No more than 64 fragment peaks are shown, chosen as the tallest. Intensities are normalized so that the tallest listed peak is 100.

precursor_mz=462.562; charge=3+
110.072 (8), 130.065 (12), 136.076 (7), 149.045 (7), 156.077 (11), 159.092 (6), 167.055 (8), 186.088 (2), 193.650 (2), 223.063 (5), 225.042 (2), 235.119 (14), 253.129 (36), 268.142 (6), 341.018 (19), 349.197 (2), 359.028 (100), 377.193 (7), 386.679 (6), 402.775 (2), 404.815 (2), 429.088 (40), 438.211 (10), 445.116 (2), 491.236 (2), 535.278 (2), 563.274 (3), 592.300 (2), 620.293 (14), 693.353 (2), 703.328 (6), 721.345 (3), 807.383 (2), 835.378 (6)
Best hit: RGYWGTNLGQPH
Conf.: near certain
Other contenders: none
Modifications: none | Chemical formula: C62H88N20O17 | Calculated mass: 1384.6636 Da | Share of listed intensity explained: 38% | Bond coverage: 8 of 11
Matched peaks:
ion	m/z
y2	253.129
b5	620.293
y2-18	235.119
y1	156.077
y4	438.211
immonium H	110.072
immonium Y	136.076
b3	377.193
b6-18	703.328
b7	835.378
immonium W	159.092
b4	563.274
b6	721.345
a4	535.278
a5	592.300
a3	349.197

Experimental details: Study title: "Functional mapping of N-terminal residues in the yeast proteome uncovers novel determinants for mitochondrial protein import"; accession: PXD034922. Sample source (organism): Saccharomyces cerevisiae. The sample: strain: BY4741; material: cells; genotype: MAK3-protein A tagged; treatment: bait Mak3p (NatC); extract: IgG affinity purification of translating ribosomes (sel-TRAP). The protease here was trypsin. Acquisition details: instrument Q Exactive, fragmentation HCD.